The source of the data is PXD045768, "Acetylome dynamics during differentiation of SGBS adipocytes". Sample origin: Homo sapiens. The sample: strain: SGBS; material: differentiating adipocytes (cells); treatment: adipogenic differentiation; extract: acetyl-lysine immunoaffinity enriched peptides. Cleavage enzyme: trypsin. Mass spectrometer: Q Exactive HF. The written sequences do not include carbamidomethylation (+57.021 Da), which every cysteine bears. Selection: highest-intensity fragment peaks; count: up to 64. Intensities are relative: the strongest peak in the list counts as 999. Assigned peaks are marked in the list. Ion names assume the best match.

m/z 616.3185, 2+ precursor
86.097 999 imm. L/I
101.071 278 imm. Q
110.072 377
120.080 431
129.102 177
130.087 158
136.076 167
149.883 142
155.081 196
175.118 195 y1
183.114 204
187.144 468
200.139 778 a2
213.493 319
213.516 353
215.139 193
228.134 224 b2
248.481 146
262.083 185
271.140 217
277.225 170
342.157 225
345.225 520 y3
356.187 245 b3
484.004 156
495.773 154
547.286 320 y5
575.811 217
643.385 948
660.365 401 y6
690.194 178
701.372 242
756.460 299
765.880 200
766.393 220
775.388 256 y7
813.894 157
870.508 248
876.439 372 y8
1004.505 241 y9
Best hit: NLQTDLSDGLR
Match confidence: 0.99
Modified residues: none
Calculated mass: 1230.6204 Da
Precursor mass error: +1.6 ppm
Bonds covered: 7 of 10
Termini: one end was not made by the enzyme
Order not shown by the fragments: N1-L2, S7-D8, G9-L10